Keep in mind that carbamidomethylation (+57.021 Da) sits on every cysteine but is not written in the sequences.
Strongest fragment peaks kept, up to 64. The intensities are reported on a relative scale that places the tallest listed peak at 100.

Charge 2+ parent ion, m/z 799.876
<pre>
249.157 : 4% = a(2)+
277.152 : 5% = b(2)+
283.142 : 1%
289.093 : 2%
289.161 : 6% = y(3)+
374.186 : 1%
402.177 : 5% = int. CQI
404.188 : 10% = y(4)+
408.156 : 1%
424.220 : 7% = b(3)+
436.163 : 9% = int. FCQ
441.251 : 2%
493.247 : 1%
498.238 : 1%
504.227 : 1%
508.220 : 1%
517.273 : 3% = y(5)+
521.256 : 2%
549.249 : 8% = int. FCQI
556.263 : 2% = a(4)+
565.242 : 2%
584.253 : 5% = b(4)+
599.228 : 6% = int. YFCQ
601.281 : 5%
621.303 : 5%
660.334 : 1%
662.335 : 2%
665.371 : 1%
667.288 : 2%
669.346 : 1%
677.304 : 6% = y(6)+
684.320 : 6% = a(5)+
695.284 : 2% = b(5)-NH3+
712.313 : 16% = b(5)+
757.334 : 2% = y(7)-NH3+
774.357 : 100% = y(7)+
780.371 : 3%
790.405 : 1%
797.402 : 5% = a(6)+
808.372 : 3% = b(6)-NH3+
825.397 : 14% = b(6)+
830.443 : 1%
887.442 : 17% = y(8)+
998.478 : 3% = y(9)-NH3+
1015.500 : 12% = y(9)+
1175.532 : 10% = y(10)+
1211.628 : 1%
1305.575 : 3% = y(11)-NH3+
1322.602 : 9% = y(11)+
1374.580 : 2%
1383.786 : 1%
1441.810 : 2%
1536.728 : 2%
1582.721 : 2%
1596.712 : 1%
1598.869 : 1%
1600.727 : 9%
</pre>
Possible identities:
1. IYFCQIPCLN[Deamidated]GGR (99%)
Monoisotopic mass: 1597.7381 Da; Explained intensity: 82%; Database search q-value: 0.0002; From protein: Latent-transforming growth factor beta-binding protein 2 (LTBP2, Q14767); Residues: 397-409; Protein's organism: Homo sapiens; Precursor neutral mass: 1597.737 Da

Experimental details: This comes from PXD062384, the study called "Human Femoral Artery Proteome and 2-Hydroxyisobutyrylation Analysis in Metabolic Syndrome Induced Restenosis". The sample under study is from Homo sapiens. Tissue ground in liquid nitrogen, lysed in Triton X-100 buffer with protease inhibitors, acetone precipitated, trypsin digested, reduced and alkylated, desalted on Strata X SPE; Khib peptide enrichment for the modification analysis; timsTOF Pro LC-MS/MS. Protease used: trypsin. Instrument | timsTOF Pro. These are deconvoluted peaks, so an ion of higher charge, the precursor included, can appear at its 1+ m/z.